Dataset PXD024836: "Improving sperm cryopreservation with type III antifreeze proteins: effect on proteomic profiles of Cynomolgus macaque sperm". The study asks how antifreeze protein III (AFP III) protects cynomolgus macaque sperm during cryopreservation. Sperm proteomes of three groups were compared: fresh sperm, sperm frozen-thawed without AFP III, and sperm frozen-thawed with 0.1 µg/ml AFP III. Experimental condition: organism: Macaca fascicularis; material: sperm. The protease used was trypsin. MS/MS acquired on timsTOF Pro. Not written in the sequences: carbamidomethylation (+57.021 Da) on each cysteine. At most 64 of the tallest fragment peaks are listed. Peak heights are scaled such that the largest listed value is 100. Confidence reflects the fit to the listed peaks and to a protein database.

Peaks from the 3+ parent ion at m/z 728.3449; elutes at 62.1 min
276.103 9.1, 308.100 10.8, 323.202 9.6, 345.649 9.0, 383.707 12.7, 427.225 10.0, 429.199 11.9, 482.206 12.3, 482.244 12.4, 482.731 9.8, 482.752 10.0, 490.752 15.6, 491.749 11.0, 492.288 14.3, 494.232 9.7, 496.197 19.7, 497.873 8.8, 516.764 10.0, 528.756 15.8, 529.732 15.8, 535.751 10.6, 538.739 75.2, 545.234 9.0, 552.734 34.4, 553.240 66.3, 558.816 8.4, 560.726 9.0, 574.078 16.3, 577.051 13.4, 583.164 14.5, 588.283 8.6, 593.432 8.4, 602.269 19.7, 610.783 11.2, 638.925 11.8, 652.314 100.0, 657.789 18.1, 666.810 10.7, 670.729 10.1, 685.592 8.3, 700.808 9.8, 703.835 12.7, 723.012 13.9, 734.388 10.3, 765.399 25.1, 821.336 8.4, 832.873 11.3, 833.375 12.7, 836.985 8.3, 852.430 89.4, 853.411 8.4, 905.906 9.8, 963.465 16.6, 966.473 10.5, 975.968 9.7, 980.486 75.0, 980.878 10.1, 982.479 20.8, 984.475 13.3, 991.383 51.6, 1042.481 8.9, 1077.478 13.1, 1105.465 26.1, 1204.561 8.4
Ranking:
  TDTAM(ox)HFGNLVQSICFLGR, probability 0.90
PTMs: oxidation on M5
Calculated monoisotopic mass: 2182.0299 Da
Mass error: -7.8 ppm
Intensity explained: 42%
Bonds covered: 7 of 18
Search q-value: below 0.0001
Neutral mass: 2182.013 Da
Order taken from the database: T1-N9, F16-R19
Peak annotations:
652.314 → y5+
852.430 → y7+
980.486 → y8+
991.383 → b9+
552.734 → b10++
765.399 → y6+
496.197 → b9++
602.269 → b11++
657.789 → b12-NH3++
963.465 → y8-NH3+
490.752 → y8++
492.288 → y4+
308.100 → CF internal
700.808 → b13-H2O++